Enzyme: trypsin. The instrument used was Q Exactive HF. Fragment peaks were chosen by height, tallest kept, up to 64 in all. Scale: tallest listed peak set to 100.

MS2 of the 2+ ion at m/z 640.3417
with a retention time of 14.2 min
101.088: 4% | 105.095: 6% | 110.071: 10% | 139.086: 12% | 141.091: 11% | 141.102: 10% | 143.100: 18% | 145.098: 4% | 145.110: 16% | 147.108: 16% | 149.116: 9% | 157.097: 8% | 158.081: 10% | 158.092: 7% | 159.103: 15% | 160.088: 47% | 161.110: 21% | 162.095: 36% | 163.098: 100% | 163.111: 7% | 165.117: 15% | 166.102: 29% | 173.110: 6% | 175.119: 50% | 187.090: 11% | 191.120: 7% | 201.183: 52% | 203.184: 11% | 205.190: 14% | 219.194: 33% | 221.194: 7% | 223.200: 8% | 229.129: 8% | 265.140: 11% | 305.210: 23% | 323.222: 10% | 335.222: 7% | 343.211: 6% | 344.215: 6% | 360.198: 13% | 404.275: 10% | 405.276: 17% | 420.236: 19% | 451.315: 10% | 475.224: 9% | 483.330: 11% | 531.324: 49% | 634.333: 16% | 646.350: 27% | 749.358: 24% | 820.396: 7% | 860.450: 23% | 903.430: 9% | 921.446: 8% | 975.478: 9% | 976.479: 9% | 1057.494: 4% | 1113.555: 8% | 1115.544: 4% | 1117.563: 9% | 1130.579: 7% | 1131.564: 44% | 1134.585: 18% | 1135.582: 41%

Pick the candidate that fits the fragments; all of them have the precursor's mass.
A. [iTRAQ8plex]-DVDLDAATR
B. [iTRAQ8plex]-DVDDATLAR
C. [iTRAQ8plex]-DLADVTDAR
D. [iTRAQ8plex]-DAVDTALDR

Choice B ([iTRAQ8plex]-DVDDATLAR). Matching b and y ions: 5 for A, 9 for B, 3 for C and 3 for D.

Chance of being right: 99%
Fragment assignments: 158.092 -> y1-NH3 | 175.119 -> y1 | 229.129 -> y2-NH3 | 305.210 -> intact tag | 420.236 -> b1 | 531.324 -> y5 | 634.333 -> b3 | 646.350 -> y6 | 749.358 -> b4 | 820.396 -> b5 | 860.450 -> y8 | 903.430 -> b6-H2O | 921.446 -> b6